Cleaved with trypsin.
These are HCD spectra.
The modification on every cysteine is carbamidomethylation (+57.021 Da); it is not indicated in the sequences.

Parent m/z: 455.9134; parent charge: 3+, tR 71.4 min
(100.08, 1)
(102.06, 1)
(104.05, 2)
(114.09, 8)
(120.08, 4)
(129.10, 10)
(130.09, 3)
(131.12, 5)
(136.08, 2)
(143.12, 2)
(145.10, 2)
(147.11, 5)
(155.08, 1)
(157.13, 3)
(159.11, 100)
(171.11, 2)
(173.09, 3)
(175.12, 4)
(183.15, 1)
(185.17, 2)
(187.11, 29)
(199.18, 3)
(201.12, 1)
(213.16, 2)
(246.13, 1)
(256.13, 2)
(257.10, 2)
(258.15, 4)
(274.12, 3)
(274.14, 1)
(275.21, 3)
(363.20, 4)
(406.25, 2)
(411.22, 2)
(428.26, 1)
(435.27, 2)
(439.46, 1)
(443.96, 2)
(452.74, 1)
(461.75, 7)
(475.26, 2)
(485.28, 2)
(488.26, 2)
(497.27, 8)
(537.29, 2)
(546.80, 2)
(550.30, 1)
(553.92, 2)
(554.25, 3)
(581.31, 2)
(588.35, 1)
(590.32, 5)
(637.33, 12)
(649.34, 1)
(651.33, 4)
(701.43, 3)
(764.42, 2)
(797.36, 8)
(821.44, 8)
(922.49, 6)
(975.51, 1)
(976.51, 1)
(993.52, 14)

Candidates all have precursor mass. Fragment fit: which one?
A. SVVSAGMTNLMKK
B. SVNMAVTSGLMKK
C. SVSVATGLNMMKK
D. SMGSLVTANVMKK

C, that is, SVSVATGLNMMKK.

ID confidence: 99%
Fragment assignments:
y1 +K	147.11
y2 +K	275.21
y3 +M	406.25
y4 +M	537.29
y5 +N	651.33
y6 +L	764.42
y7 +G	821.44
y7^2+	411.22
y8 +T	922.49
y8^2+	461.75
y9 +A	993.52
y9^2+	497.27
y10^2+ +V	546.80
y11^2+ +S	590.32
b2 +SV	187.11
b3 +S	274.14
y1-18	129.10
y1-17	130.09
y8-18^2+	452.74
y9-18	975.51
y9-18^2+	488.26
y11-18^2+	581.31
b3-18	256.13
a2	159.11
int. VA-28	143.12
int. AT-28	145.10
int. AT-18	155.08
int. VA	171.11
int. AT	173.09
int. SVA	258.15
immonium M	104.05
y9-18 isotope	976.51